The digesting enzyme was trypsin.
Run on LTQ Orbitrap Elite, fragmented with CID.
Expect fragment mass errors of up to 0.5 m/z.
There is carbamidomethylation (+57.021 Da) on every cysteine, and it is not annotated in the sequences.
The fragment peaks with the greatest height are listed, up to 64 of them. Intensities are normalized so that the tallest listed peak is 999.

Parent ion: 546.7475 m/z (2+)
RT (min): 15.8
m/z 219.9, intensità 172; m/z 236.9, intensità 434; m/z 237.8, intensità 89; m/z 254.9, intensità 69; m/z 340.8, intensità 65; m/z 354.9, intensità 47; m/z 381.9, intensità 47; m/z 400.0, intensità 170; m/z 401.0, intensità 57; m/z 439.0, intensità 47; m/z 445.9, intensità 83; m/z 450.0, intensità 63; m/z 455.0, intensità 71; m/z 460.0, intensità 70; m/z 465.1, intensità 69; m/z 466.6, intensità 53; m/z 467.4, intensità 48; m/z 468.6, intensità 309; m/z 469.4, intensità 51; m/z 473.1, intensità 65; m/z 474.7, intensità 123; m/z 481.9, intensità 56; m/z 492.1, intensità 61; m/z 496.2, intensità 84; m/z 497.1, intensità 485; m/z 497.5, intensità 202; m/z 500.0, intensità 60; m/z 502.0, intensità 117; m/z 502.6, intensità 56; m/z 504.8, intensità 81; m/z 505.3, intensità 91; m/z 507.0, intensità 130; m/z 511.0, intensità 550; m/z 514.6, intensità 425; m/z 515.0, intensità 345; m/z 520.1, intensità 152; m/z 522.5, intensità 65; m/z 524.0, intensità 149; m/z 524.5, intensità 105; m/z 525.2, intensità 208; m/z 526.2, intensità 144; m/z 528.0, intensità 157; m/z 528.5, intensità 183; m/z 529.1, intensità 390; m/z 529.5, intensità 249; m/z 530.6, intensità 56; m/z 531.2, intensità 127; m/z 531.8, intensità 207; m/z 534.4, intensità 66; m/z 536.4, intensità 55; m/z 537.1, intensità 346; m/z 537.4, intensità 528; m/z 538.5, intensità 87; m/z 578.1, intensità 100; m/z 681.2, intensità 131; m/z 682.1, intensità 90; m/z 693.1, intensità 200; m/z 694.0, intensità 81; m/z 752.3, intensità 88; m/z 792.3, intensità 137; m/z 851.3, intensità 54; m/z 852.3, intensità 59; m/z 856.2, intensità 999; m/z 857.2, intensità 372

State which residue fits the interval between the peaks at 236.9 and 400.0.
Gap of 163.1 observed, consistent with residue mass 163.1 for tyrosine (Y).

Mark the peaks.
y3 +M[+15.9949]QR 450.0 | y4 +Q 578.1 | y5 +D 693.1 | y6 +Y 856.2 | b2 +VH 236.9 | b3 +Y 400.0 | b4 +D 515.0 | b3-H2O 381.9 | y7²⁺ or b4-H2O 497.1 | precursor-H2O²⁺ 537.4 | b3+i 401.0 | y5+i 694.0 | y6+i 857.2

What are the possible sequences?
VHYDQM[+15.9949]QR
Conf.: 98%

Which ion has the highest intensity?
That's y6 at m/z 856.2, in other words the last 6 residues (YDQMQR), charge 1+.